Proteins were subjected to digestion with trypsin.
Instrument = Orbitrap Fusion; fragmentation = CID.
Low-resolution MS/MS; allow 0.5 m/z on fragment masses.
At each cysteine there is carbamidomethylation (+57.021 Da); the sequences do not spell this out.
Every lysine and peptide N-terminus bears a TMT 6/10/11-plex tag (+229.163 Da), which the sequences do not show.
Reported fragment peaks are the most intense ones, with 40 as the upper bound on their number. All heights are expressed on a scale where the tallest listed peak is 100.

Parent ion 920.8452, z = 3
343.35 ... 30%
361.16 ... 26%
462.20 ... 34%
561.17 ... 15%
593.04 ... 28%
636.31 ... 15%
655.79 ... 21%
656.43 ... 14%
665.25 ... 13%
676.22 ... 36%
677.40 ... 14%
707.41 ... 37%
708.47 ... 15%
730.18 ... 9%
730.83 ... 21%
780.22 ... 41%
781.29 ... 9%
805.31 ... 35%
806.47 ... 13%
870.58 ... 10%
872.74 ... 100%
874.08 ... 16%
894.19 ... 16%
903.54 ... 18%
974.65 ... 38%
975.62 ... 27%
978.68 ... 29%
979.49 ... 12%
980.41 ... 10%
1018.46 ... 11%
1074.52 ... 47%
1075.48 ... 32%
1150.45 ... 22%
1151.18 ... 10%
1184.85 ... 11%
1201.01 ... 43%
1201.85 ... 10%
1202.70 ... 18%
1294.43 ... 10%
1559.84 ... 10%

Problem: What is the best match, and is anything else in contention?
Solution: LPPVAPVAPISGMVQGVIEDVTGER - 99%

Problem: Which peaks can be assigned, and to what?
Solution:
361.16 y(3)
462.20 y(4)
561.17 y(5)
676.22 y(6)
805.31 y(7)
1074.52 y(10)
1202.70 y(11)
894.19 y(17)(2+)
343.35 b(1)
636.31 b(4)
707.41 b(5)
903.54 b(7)
974.65 b(8)
1184.85 b(10)
665.25 b(12)(2+)
730.83 b(13)(2+)
780.22 b(14)(2+)
872.74 b(16)(2+)
978.68 b(18)(2+)
1150.45 b(21)(2+)
1201.01 b(22)(2+)
1018.46 y(20)-H2O(2+)
655.79 b(12)-H2O(2+)
677.40 y(6) iso1
708.47 b(5) iso1
806.47 y(7) iso1
975.62 b(8) iso1
1075.48 y(10) iso1

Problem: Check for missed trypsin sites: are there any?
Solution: No, none.